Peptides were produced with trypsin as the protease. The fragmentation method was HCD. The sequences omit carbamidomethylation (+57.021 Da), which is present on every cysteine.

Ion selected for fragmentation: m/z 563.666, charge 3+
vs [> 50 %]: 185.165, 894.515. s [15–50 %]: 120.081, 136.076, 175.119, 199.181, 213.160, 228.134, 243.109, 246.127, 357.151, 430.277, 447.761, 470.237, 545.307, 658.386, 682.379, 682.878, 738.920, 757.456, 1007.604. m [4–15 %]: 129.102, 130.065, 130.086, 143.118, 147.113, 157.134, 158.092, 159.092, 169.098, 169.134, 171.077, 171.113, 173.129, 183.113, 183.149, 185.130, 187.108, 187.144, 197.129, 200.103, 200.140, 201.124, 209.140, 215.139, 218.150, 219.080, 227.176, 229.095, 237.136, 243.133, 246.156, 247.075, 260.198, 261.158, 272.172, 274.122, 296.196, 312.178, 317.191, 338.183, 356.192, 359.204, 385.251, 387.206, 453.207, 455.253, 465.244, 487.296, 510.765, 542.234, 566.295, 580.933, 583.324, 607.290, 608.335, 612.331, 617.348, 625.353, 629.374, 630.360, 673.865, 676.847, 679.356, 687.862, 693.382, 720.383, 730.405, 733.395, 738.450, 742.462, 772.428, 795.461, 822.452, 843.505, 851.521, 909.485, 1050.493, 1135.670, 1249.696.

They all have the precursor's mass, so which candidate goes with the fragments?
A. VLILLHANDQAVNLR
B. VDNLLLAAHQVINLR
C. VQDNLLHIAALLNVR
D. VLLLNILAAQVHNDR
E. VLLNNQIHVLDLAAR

Option: E; peptide: VLLNNQIHVLDLAAR. Series b and y, matched ions: 6 for A, 3 for B, 3 for C, 5 for D and 18 for E.

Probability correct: 99%
Fragment assignments:
y8 894.52
a2 185.17
y7 757.46
y4 430.28
y6 658.39
b2 213.16
y13^2 738.92
int(LL-CO) 199.18
y1 175.12
y9 1007.60
y5 545.31
int(LN) 228.13
y8^2 447.76
int(LNNQ) 470.24
b6 682.38
int(NNQ) 357.15
int(NQ) 243.11
int(LL) 227.18
y11^2 625.35
y13-NH3^2 730.41
int(NN) 229.10
y12-NH3^2 673.87
y2 246.16
b7 795.46
int(LA) 185.13
y1-NH3 158.09
int(HVLD) 465.24
y10 1135.67
y3 317.19
b11^2 630.36
y12^3 455.25
int(HV) 237.14
int(LN-CO) 200.14
int(NQI) 356.19
int(LA-CO) 157.13
int(HV-CO) 209.14
y11 1249.70